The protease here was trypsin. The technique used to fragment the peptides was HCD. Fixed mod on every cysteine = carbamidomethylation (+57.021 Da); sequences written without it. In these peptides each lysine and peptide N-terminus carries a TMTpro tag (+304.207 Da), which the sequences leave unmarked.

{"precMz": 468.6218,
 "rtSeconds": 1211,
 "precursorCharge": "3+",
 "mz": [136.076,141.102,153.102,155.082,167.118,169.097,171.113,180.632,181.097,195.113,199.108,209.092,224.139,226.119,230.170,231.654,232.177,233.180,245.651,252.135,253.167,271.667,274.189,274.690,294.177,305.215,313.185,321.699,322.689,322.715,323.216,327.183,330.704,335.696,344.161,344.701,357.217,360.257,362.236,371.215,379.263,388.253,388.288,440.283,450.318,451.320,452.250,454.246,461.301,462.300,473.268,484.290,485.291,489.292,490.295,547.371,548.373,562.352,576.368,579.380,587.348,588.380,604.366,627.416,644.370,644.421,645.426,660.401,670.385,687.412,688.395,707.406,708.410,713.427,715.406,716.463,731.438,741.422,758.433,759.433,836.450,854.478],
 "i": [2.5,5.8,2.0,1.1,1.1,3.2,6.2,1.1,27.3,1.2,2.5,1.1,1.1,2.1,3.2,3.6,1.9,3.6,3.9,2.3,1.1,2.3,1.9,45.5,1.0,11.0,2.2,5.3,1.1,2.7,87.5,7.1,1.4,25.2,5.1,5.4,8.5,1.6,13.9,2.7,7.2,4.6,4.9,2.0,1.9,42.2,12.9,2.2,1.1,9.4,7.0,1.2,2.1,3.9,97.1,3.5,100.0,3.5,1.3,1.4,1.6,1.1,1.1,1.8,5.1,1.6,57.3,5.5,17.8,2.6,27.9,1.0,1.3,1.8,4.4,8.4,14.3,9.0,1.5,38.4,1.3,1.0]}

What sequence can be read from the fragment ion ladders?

The precursor is at m/z 468.6218, its charge is 3+, and its neutral mass is 1402.844 Da.

y series from the C-terminal end, starting value H2O + H+ (19.018):
y1 451.320: +432.302 = K(+304.21)
y2 548.373: +97.053 = P
y3 645.426: +97.053 = P
y4 716.463: +71.037 = A
Between the last y ion and the whole peptide (MH+): 687.39 = residues not identified by this step

The b series is read from the N-terminus and starts from a proton (1.007):
b1 362.236: +361.229 = G with the terminal +304.21
b2 490.295: +128.059 = Q
b3 587.348: +97.053 = P
b4 688.395: +101.047 = T
b5 759.433: +71.038 = A
Step from the last b ion to MH+ less water: 626.41 = residues not identified by this step

Matched peptide: GQPTAPPK. Calculated mass: 1402.843 Da.

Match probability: 0.99
Matched peaks: 141.10 = AP-CO internal, 167.12 = PP-CO internal, 169.10 = AP internal, 171.11 = PT-CO internal, 181.10 = PT-H2O internal, 195.11 = PP internal, 199.11 = PT internal, 226.12 = QP internal, 274.69 = y2^2, 305.22 = cleaved tag, 323.22 = y3^2, 362.24 = b1, 451.32 = y1, 462.30 = a2, 473.27 = b2-NH3, 490.30 = b2, 548.37 = y2, 587.35 = b3, 627.42 = y3-H2O, 645.43 = y3, 660.40 = a4, 670.39 = b4-H2O, 688.40 = b4, 716.46 = y4, 731.44 = a5, 741.42 = b5-H2O, 759.43 = b5